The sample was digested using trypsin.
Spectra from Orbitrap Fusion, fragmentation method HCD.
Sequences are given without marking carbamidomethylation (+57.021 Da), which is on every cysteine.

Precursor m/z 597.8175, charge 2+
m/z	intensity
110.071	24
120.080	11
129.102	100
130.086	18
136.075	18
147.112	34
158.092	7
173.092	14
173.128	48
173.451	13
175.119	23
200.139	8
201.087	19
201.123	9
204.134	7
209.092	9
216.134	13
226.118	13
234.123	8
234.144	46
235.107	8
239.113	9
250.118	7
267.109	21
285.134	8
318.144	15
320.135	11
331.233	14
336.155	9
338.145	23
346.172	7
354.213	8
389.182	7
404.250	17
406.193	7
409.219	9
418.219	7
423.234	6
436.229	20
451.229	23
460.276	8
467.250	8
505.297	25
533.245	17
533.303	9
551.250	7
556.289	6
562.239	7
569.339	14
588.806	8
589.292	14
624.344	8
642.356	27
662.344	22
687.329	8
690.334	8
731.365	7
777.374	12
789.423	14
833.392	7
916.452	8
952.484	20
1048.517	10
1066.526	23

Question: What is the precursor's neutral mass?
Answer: The m/z less the proton mass (1.00728), all multiplied by 2, is 1193.620 Da.

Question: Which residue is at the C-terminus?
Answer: Lysine (K)

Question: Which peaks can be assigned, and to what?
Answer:
147.112,y1 +K
234.144,y2 +S
404.250,y4 +GI
505.297,y5 +T
642.356,y6 +H
789.423,y7 +F
952.484,y8 +Y
1066.526,y9 +N
690.334,b5
1048.517,b9
129.102,y1-H2O
130.086,y1-NH3
216.134,y2-H2O
624.344,y6-H2O
226.118,b2-NH3
389.182,b3-NH3
588.806,precursor-H2O^2
409.219,internal HTGI
562.239,internal NYFH
110.071,imm H
120.080,imm F
136.075,imm Y

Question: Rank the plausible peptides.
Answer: KNYFHTGISK
Probability: 99%

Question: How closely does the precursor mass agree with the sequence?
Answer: m/z (calc) = 597.8169; error = +1.0 ppm.

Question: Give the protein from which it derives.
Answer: Small ribosomal subunit protein uS3 (rpsC, Q8RIG1), residues 45 to 54.